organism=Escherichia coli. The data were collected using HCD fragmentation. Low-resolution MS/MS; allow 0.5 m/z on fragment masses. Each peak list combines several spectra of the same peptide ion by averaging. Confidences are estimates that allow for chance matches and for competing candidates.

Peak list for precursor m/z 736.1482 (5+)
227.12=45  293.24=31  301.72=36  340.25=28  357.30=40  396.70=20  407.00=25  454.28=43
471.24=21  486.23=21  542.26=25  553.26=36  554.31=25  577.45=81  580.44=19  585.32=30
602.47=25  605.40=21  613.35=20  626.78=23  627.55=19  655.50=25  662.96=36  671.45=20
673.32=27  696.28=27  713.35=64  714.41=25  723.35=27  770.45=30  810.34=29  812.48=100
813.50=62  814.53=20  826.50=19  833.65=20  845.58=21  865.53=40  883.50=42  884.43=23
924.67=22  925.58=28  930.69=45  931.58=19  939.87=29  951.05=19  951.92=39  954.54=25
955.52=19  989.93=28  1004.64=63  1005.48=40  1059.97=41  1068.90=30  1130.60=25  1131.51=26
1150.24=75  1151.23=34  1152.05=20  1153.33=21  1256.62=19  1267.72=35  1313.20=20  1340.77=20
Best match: VQDQNQIPELNVYQC[Carbamidomethyl]GTYQMHSLQEAQDIAR, 99%
Modifications: carbamidomethylation on C15
Molecular formula: C155H242N46O54S2
Share of listed intensity explained: 35%
Protein: S-ribosylhomocysteine lyase (luxS, P45578)
Protein positions: 114-144
Organism: Escherichia coli
What each peak is: 1150.24 -> y(19)^2; 713.35 -> b(6); 1004.64 -> y(17)^2; 930.69 -> y(8); 454.28 -> b(4)-17; 301.72 -> y(5)^2; 1267.72 -> y(11); 585.32 -> b(5); 1068.90 -> y(18)^2; 696.28 -> b(6)-17; 673.32 -> y(6); 655.50 -> y(6)-18; 714.41 -> b(6) M+1; 1130.60 -> y(10); 602.47 -> y(5); 924.67 -> y(16)^2; 471.24 -> b(4); 845.58 -> y(14)^2; 1313.20 -> y(22)^2; 931.58 -> y(8) M+1; 1256.62 -> y(21)^2; 826.50 -> b(7)